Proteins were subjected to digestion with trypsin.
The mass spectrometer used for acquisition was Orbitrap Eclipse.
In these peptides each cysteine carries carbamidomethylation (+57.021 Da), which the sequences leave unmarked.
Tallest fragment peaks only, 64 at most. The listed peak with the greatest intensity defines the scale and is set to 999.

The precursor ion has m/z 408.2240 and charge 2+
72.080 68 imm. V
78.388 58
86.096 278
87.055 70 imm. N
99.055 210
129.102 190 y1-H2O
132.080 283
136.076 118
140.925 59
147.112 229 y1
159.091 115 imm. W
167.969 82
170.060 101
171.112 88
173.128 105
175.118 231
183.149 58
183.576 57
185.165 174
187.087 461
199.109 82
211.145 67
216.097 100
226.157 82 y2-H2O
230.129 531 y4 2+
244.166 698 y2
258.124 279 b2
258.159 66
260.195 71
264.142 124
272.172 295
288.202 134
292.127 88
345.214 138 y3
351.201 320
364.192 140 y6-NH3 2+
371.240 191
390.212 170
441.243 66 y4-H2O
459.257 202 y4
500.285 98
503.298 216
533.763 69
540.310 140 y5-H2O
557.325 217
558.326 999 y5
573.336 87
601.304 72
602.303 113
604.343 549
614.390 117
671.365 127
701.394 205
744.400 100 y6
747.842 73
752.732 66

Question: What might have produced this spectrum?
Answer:
1) AWVNTPK: 99%

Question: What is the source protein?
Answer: Peroxiredoxin-1 (PRDX1, Q06830), residues 86 to 92.

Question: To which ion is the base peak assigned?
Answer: The peak at m/z 558.326 is assigned to y5, which represents the last 5 residues (VNTPK), charge 1+.